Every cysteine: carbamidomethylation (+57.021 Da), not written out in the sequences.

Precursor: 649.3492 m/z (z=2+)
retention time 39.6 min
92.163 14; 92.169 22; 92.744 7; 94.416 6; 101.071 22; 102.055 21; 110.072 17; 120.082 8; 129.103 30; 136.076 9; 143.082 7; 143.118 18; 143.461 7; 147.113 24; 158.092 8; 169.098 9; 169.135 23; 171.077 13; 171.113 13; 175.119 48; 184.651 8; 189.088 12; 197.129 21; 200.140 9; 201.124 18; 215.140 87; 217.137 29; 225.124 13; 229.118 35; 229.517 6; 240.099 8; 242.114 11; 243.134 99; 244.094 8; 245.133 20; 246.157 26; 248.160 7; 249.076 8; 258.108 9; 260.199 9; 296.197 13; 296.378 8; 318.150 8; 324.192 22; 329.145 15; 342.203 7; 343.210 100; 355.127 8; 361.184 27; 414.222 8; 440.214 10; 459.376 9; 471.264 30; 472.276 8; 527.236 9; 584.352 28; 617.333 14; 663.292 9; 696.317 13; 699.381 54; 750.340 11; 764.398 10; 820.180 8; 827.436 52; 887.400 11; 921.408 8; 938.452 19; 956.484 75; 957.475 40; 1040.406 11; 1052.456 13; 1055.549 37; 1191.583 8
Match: ELVEQDIQPAR
Est. probability: 0.99
PTMs: none; Elemental formula: C55H92N16O20; Monoisotopic mass: 1296.6674 Da; Precursor error: +12.7 ppm; Intensity explained: 58%; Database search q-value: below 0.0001
Fragment assignments:
m/z 343.210: y3
m/z 243.134: b2
m/z 215.140: a2
m/z 956.484: y8
m/z 699.381: y6
m/z 827.436: y7
m/z 175.119: y1
m/z 1055.549: y9
m/z 229.118: internal VE
m/z 471.264: y4
m/z 584.352: y5
m/z 246.157: y2
m/z 101.071: imm. Q
m/z 324.192: b3-H2O
m/z 102.055: a1
m/z 938.452: b8-NH3
m/z 201.124: internal VE-CO
m/z 696.317: b6-H2O
m/z 225.124: b2-H2O
m/z 258.108: internal EQ
m/z 169.098: internal PA
m/z 414.222: y7++
m/z 240.099: internal EQ-H2O
m/z 244.094: internal QD
m/z 158.092: y1-NH3
m/z 342.203: b3

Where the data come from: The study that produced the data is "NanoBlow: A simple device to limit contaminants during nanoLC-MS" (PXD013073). Sample from Mus musculus. Sample details: material: brain tryptic digest; dose: 100 ng peptide injected. Proteins were cut into peptides with trypsin. The spectra come from Q Exactive, and fragmentation was by HCD.